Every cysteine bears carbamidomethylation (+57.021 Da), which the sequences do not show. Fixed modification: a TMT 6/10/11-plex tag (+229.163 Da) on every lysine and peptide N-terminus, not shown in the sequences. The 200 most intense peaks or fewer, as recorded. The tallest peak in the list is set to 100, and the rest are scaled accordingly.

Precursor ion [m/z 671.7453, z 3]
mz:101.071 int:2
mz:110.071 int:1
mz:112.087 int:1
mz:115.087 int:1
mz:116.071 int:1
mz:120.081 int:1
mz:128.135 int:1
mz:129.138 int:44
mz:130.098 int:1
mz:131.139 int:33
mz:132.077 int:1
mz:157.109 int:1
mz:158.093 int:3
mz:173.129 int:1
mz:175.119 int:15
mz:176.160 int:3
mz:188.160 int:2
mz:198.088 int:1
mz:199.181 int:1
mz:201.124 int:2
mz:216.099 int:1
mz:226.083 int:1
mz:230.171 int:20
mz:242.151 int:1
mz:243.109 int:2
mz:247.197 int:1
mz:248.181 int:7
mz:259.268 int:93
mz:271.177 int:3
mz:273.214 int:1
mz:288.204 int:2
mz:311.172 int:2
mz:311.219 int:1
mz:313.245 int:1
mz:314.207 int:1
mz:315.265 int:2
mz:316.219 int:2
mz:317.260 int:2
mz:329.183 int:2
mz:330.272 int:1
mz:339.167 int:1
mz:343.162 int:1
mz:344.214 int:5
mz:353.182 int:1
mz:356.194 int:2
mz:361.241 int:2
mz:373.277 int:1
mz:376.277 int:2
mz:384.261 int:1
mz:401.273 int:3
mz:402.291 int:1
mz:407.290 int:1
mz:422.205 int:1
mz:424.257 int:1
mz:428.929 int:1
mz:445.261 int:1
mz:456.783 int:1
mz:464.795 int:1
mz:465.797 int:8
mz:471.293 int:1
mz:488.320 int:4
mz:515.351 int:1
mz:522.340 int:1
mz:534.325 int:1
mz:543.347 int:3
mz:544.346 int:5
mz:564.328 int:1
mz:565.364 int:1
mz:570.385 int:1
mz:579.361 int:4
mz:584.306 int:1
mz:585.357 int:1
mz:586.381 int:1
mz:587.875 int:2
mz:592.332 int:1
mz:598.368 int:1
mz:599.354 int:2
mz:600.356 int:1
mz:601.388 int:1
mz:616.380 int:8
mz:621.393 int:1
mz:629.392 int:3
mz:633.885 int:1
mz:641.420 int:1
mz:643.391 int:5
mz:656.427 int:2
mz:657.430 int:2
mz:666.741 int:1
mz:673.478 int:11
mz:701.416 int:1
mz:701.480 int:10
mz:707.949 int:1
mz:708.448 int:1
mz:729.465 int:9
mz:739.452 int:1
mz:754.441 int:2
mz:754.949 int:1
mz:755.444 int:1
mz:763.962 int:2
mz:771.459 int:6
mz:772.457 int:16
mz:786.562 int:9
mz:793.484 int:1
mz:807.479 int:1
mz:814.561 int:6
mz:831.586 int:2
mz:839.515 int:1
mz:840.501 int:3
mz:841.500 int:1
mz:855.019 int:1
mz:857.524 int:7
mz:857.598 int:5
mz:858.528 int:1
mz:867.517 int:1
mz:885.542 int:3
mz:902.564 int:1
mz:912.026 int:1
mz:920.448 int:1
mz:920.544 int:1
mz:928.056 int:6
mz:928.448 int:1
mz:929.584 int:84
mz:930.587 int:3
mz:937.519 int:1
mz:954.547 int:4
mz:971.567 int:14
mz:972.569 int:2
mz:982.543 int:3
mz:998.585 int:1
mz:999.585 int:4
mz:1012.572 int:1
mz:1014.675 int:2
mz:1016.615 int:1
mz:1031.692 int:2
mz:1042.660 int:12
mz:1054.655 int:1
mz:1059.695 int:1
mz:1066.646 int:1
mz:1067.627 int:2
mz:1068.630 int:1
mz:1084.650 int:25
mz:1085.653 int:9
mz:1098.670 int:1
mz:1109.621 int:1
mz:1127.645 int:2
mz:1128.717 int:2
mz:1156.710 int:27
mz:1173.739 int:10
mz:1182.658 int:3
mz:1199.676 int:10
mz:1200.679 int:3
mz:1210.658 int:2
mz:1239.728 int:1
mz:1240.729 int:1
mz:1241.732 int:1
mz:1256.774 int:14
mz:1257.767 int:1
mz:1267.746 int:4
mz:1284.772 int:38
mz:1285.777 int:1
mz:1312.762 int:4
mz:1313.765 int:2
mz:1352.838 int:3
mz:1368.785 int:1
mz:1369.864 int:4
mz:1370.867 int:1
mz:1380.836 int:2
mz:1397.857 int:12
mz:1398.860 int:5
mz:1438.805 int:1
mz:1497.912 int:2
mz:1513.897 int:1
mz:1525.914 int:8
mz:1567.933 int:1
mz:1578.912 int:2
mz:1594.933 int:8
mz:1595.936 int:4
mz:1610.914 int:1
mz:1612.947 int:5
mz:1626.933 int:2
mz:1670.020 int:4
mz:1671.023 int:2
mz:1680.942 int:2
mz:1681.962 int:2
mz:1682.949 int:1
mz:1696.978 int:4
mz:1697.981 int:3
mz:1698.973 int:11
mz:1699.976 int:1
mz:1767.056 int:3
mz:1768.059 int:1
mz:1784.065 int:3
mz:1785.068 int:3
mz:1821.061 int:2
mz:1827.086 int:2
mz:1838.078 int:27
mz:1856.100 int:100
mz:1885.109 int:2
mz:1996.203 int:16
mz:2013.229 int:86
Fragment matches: 175.12 = y1 +R | 288.20 = y2 +L | 488.32 = y4 +SL | 616.38 = y5 +Q | 729.47 = y6 +L | 857.52 = y7 +Q | 971.57 = y8 +N | 1084.65 = y9 +I | 1199.68 = y10 +D | 1312.76 = y11 +I | 1670.02 = y12 +K | 344.21 = b1 +N | 814.56 = b3 +KI | 929.58 = b4 +D | 1042.66 = b5 +I | 1156.71 = b6 +N | 1284.77 = b7 +Q | 1397.86 = b8 +L | 1525.91 = b9 +Q | 1612.95 = b10 +S | 157.11 = y1-H2O | 158.09 = y1-NH3 | 271.18 = y2-NH3 | 384.26 = y3-NH3 | 471.29 = y4-NH3 | 598.37 = y5-H2O | 599.35 = y5-NH3 | 839.52 = y7-H2O | 840.50 = y7-NH3 | 954.55 = y8-NH3 | 1066.65 = y9-H2O | 1067.63 = y9-NH3 | 1182.66 = y10-NH3 | 456.78 = b4-NH3++ | 1267.75 = b7-NH3 | 633.89 = b7-H2O++ | 1380.84 = b8-NH3 | 1594.93 = b10-H2O | 316.22 = a1 | 673.48 = a2 | 786.56 = a3 | 1014.68 = a5 | 1128.72 = a6 | 1256.77 = a7 | 1369.86 = a8 | 1497.91 = a9 | 2013.23 = p | 173.13 = internal-SL-CO | 198.09 = internal-QS-H2O | 201.12 = internal-SL | 216.10 = internal-QS | 242.15 = internal-QL | 243.11 = internal-NQ | 311.17 = internal-LQS-H2O | 314.21 = internal-SLL | 329.18 = internal-LQS | 343.16 = internal-DIN | 356.19 = internal-INQ | 586.38 = internal-KID | 101.07 = imm. Q | 112.09 = imm. R-NH3 | 230.17 = cleaved tag | 128.14 = reporter | 129.14 = reporter | 131.14 = reporter | 600.36 = y5-NH3 13C | 841.50 = y7-NH3 13C | 858.53 = y7 13C | 930.59 = b4 13C | 972.57 = y8 13C | 1068.63 = y9-NH3 13C | 1085.65 = y9 13C | 1200.68 = y10 13C | 1257.77 = a7 13C | 1285.78 = b7 13C | 1313.77 = y11 13C | 1370.87 = a8 13C | 1398.86 = b8 13C | 1595.94 = b10-H2O 13C | 1671.02 = y12 13C
Sequences that fit: {"NKIDINQLQSLLR": "near certain"}
Mods: only the fixed ones | Formula: C83[13C]8H159N23[15N]2O25 | Calculated mass: 2012.2148 Da | Matched intensity: 57% | Protein match: UPF0702 transmembrane protein YetF (yetF, O31533) | Organism: Bacillus subtilis | Neutral mass: 2012.214 Da | Stretches of unproven order: none

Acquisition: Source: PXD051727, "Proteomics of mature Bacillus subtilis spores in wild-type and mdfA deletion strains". Organism(s): Bacillus subtilis PY79. Experimental condition: strain: PY79; material: mature spores; extract: high pH reversed-phase peptide fraction; fraction: 8. Digestion protease: trypsin. Spectrometer: Orbitrap Fusion.